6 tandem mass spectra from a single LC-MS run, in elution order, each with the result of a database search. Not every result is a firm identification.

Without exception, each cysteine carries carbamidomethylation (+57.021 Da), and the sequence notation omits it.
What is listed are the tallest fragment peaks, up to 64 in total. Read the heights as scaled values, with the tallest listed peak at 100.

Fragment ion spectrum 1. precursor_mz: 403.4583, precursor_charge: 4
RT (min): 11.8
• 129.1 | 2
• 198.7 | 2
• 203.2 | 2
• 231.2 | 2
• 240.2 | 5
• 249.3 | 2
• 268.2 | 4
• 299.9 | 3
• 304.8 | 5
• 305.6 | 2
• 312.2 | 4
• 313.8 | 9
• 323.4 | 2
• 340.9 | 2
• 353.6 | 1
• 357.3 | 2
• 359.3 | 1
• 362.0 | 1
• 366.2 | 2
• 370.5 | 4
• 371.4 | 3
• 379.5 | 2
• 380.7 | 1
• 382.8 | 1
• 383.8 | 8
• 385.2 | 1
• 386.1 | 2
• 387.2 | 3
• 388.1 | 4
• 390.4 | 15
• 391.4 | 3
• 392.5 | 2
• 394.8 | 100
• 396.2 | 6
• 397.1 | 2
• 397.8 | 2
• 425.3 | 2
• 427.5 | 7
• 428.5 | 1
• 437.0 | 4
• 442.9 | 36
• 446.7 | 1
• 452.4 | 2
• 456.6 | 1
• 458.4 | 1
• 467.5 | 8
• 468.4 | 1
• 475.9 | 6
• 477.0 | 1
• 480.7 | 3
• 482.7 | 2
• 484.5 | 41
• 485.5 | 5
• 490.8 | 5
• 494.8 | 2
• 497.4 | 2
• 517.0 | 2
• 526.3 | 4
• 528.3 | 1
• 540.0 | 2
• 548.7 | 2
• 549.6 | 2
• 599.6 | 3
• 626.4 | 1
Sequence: unknown

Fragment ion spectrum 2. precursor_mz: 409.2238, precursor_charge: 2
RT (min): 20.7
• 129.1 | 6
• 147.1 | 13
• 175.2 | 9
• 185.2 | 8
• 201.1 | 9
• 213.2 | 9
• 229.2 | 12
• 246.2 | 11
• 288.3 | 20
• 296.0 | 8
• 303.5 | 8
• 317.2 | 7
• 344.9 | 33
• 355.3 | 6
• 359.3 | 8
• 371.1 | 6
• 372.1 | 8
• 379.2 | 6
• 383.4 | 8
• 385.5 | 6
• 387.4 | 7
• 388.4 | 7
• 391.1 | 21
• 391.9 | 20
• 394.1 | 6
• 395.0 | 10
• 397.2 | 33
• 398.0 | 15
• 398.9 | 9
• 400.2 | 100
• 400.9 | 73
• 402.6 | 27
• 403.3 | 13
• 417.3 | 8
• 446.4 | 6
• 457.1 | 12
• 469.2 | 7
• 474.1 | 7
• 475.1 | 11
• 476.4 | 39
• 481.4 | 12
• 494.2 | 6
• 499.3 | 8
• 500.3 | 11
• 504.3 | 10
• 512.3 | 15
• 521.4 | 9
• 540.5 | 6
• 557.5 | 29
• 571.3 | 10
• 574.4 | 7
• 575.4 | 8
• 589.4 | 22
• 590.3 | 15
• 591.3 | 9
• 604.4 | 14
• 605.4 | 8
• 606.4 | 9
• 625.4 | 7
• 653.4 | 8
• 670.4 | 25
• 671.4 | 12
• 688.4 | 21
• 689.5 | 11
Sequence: ELASELR, 90%
Fragment assignments: y1 at 175.2; y2 or y5++ at 288.3; y6++ at 344.9; p-H2O++ at 400.2; y3 at 417.3; y4 at 504.3; b5-H2O at 512.3; y5 at 575.4; b6-H2O at 625.4; y6-H2O at 670.4; y6-H2O isotope at 671.4; y6 at 688.4; y6 isotope at 689.5

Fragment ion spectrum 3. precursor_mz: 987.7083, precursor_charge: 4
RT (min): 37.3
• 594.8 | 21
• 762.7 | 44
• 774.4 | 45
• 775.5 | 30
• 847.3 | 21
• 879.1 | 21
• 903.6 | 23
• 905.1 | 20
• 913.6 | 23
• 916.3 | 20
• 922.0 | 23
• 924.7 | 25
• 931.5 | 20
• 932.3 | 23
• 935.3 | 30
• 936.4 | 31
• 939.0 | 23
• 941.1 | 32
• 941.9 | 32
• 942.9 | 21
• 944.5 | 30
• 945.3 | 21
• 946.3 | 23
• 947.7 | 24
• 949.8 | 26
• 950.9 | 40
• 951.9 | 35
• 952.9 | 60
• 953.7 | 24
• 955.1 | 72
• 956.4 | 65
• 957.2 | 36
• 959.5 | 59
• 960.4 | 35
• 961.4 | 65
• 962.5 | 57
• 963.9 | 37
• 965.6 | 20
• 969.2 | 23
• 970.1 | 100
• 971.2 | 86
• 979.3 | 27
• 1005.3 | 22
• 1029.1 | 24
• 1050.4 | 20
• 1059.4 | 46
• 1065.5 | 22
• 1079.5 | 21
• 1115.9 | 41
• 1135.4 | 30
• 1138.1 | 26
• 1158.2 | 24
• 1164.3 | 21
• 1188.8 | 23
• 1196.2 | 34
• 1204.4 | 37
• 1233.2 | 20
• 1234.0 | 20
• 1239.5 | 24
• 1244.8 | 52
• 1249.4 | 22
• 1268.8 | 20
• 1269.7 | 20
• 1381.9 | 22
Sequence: DRVHHEPQLSDKVHNDAQNFDYDHDAFLGAEEAK, 90%
Fragment assignments: b6 at 774.4; y9 at 935.3; y25+++ at 946.3; b25+++ at 1005.3; b26+++ at 1029.1; y10 at 1050.4; b28+++ at 1115.9; y20++ at 1135.4; y21++ at 1204.4; b21-H2O++ at 1233.2

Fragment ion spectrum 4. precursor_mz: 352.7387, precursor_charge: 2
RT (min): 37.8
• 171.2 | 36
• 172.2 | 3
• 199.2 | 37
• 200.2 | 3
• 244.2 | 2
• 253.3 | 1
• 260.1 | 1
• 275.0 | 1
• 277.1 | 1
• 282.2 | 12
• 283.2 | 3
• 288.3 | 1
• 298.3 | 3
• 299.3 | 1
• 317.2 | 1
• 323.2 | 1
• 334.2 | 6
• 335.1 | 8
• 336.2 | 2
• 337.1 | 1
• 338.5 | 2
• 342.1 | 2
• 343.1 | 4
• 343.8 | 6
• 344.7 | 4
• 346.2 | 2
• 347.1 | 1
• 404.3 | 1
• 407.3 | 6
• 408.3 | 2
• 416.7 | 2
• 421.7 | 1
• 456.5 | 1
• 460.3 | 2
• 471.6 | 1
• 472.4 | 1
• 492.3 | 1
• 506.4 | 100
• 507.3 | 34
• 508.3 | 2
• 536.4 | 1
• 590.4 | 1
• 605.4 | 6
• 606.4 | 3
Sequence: no confident match

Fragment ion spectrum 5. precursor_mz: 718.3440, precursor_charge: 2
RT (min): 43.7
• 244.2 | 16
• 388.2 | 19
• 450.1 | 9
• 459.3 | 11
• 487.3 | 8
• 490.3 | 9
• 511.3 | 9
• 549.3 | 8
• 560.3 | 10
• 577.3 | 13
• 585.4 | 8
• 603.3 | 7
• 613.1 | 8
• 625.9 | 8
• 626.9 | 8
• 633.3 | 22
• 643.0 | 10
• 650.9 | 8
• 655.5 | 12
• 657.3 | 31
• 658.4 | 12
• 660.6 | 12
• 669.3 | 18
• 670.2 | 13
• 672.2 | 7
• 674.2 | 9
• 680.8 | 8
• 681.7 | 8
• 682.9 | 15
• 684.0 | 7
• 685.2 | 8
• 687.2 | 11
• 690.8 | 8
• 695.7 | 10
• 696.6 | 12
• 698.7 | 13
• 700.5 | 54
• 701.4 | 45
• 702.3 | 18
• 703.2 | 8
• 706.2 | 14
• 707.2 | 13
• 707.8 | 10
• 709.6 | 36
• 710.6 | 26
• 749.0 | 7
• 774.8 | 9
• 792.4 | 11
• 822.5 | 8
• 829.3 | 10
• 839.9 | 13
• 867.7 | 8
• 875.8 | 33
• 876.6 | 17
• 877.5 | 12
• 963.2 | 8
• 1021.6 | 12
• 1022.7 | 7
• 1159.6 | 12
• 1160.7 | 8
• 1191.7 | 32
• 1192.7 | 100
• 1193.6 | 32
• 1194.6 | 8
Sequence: not identified

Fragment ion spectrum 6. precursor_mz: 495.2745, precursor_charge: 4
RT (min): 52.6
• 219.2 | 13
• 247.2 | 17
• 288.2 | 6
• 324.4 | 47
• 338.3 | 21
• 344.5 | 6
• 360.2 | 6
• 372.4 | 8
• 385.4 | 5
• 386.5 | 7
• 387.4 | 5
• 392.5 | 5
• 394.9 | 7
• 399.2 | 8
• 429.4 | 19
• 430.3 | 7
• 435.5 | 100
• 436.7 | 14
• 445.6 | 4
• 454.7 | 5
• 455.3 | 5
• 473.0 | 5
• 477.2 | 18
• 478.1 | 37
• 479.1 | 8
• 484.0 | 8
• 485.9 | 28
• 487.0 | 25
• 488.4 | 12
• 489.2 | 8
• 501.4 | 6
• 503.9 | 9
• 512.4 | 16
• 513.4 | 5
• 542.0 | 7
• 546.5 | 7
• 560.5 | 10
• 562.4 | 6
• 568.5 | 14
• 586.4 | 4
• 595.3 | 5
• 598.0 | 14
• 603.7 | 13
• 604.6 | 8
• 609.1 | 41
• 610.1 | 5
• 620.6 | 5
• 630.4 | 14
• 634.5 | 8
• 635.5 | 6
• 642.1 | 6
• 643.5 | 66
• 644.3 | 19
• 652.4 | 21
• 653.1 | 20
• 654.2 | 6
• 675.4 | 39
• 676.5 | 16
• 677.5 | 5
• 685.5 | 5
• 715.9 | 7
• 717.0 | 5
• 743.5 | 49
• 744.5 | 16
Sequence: LRELYPSLEGQLKEFR, 80%
Fragment assignments: b5++ at 338.3; b3 at 399.2; y11+++ at 435.5; y8++ at 503.9; b4 at 512.4; b4 isotope at 513.4; y9++ at 560.5; y10++ at 603.7; y11-H2O++ or b11++ at 643.5; y11++ at 652.4; b5 at 675.4; b5 isotope at 676.5

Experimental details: Sample organism: Rattus norvegicus. The sample: material: neonatal rat cardiomyocytes, membrane protein fraction. The protease used was trypsin. MS instrument: Orbitrap Fusion Lumos. Fragment tolerance: 0.5 m/z.